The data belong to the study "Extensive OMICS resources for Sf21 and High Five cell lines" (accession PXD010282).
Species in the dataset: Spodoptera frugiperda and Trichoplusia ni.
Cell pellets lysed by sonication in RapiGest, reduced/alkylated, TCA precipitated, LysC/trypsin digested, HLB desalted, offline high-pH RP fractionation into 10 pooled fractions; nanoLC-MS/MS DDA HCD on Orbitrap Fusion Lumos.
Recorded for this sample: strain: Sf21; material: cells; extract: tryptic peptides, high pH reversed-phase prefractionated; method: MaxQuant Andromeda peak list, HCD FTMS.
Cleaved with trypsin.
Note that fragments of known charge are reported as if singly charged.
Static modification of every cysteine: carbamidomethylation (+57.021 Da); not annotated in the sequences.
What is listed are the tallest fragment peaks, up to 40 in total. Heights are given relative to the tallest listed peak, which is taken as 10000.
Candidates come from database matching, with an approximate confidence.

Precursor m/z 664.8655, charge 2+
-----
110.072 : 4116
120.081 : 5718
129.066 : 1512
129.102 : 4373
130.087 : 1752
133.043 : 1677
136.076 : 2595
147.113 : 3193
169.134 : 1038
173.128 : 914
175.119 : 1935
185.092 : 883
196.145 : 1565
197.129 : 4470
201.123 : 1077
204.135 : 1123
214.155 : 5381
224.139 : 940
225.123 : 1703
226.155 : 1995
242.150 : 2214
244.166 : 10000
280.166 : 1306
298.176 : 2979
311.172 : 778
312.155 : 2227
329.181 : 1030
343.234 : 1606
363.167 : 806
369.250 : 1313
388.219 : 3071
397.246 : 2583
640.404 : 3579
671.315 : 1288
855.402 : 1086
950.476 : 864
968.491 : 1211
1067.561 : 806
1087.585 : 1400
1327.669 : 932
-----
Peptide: QLSSCLPSIVPK (0.99)
Mods: only the fixed ones
Intensity explained: 71%
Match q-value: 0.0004
Order taken from the database: Q1-L2, S4-L6, P7-I9
What each peak is: y1-H2O (129.102), y1-NH3 (130.087), Imm-C(cam) (133.043), y1 (147.113), internal VP-CO (169.134), internal LS-CO (173.128), internal PS (185.092), internal VP (197.129), internal LS (201.123), a2 (214.155), b2-H2O (224.139), b2-NH3 (225.123), y2-H2O (226.155), b2 (242.150), y2 (244.166), internal LPS-H2O (280.166), internal LPS (298.176), b3-H2O (311.172), b3-NH3 (312.155), b3 (329.181), y3 (343.234), internal PSIV (397.246), y6 (640.404), b6-H2O (671.315), b8-H2O (855.402), b9-H2O (968.491), b10-H2O (1067.561), y10 (1087.585)